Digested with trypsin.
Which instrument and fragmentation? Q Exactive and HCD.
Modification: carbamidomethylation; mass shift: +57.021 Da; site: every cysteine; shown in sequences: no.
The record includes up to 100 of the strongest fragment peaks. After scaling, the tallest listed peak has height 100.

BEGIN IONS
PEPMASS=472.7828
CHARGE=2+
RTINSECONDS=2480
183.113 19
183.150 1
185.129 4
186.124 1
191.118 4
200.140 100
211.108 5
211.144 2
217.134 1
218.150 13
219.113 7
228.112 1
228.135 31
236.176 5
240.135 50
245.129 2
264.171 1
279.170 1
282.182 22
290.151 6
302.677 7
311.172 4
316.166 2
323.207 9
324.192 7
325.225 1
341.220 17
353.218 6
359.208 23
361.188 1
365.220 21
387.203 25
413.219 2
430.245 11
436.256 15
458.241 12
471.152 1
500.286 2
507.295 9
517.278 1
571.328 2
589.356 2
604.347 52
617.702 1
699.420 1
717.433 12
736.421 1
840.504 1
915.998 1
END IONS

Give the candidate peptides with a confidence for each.
1. NLLPAAFAK, almost certain

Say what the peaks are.
int LP-CO: 183.15
int AF-CO: 191.12
a2: 200.14
b2-NH3: 211.11
int LP: 211.14
y2: 218.15
int AF: 219.11
b2: 228.14
int PAA: 240.14
int LPA: 282.18
int AAF: 290.15
y6^2: 302.68
b3-H2O: 323.21
b3-NH3: 324.19
b3: 341.22
int LPAA: 353.22
int AAFA: 361.19
y3: 365.22
int PAAF: 387.20
y4: 436.26
int PAAFA: 458.24
y5: 507.30
y6: 604.35
y7: 717.43

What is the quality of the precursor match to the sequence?
m/z calculated: 472.7818. Resulting error: +2.1 ppm.

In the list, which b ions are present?
b2 and b3.